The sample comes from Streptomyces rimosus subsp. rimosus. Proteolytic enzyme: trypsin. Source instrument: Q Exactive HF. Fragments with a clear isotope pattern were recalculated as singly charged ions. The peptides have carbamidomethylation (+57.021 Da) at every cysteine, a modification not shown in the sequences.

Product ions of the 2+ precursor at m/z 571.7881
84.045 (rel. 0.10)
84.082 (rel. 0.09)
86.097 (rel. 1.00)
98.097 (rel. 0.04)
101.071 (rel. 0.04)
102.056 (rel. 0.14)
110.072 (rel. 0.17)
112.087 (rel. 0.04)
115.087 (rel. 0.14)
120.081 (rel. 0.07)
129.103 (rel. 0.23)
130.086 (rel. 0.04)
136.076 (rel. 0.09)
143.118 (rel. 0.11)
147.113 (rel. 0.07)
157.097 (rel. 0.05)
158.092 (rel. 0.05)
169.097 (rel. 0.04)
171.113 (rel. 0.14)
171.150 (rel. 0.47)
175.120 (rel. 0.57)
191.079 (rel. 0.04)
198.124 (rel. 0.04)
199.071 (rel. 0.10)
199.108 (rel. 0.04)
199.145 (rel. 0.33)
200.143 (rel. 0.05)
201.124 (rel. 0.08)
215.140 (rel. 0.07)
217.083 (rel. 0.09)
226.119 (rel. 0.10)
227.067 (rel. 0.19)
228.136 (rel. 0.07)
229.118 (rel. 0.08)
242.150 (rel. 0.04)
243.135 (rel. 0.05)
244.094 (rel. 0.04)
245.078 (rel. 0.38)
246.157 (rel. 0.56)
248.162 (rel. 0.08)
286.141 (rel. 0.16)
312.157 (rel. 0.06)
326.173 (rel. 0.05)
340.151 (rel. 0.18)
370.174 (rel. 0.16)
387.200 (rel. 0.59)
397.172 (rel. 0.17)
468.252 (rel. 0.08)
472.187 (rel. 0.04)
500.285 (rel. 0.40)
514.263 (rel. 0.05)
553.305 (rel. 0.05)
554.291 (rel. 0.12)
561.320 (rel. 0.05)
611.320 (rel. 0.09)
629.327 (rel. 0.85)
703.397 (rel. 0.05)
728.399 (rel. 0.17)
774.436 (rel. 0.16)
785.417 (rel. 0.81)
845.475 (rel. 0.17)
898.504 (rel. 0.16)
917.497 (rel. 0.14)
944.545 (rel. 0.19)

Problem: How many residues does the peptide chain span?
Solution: 10 amino acid residues.

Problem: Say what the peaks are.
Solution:
84.045: imm(E-H2O)
86.097: imm(L/I)
102.056: a1
112.087: imm(R-NH3)
129.103: int(GV-CO)
143.118: int(LG-CO)
157.097: int(GV)
158.092: y1-NH3
171.113: int(LG)
175.120: y1
201.124: int(DL-CO)
215.140: int(EI-CO)
217.083: a2
227.067: b2-H2O
229.118: int(DL)
243.135: int(EI)
245.078: b2
286.141: int(DLG)
326.173: int(IPD)
340.151: b3-H2O
370.174: y3-NH3
387.200: y3
397.172: b4-H2O
500.285: y4
611.320: y5-H2O
629.327: y5
728.399: y6
785.417: y7
898.504: y8

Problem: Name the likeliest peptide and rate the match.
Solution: EDLGVEIPDR
Match confidence: almost certain
Other contenders: -

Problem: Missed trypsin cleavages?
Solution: The peptide contains none.

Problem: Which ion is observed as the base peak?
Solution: The peak at m/z 86.097 is the ion imm(L/I), which here means the immonium ion of leucine or isoleucine.

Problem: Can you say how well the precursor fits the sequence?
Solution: Calc. m/z 571.7880, error +0.1 ppm.